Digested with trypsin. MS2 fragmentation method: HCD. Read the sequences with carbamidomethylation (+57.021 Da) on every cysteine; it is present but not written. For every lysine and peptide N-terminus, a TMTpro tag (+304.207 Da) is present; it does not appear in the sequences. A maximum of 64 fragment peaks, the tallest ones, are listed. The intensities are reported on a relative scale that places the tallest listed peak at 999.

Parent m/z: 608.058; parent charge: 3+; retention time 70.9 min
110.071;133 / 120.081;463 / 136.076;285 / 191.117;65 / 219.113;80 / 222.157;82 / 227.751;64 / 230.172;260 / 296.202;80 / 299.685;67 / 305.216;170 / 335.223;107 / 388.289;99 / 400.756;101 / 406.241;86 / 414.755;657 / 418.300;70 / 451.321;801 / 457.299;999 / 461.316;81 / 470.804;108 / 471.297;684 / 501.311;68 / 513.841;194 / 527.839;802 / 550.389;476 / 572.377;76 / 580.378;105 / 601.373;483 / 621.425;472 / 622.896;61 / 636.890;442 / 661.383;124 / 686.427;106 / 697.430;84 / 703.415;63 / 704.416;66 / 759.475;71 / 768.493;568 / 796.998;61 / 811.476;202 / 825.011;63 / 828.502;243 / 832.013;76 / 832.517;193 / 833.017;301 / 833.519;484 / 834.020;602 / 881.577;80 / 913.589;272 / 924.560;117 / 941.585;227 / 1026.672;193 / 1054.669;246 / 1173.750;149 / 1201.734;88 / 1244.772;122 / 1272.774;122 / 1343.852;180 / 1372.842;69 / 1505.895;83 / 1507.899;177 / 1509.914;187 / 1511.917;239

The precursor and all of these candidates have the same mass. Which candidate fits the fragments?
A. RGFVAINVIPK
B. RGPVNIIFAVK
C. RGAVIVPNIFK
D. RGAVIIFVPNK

Which one? B, RGPVNIIFAVK. A count of matched b and y ions gives 3 for A, 17 for B, 3 for C and 3 for D.

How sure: 99%
Identified fragments:
| m/z | ion |
|---|---|
| 120.081 | imm(F) |
| 191.117 | int(FA-CO) |
| 219.113 | int(FA) |
| 299.685 | b3-NH3(2+) |
| 305.216 | whole tag |
| 406.241 | b5-NH3(2+) |
| 414.755 | b5(2+) |
| 451.321 | y1 |
| 461.316 | b1 |
| 471.297 | b6(2+) |
| 501.311 | b2-NH3 |
| 527.839 | b7(2+) |
| 550.389 | y2 |
| 601.373 | b8(2+) |
| 621.425 | y3 |
| 636.890 | b9(2+) |
| 686.427 | b10(2+) |
| 697.430 | b4-NH3 |
| 768.493 | y4 |
| 811.476 | b5-NH3 |
| 828.502 | b5 |
| 881.577 | y5 |
| 913.589 | a6 |
| 924.560 | b6-NH3 |
| 941.585 | b6 |
| 1026.672 | a7 |
| 1054.669 | b7 |
| 1173.750 | a8 |
| 1201.734 | b8 |
| 1244.772 | a9 |
| 1272.774 | b9 |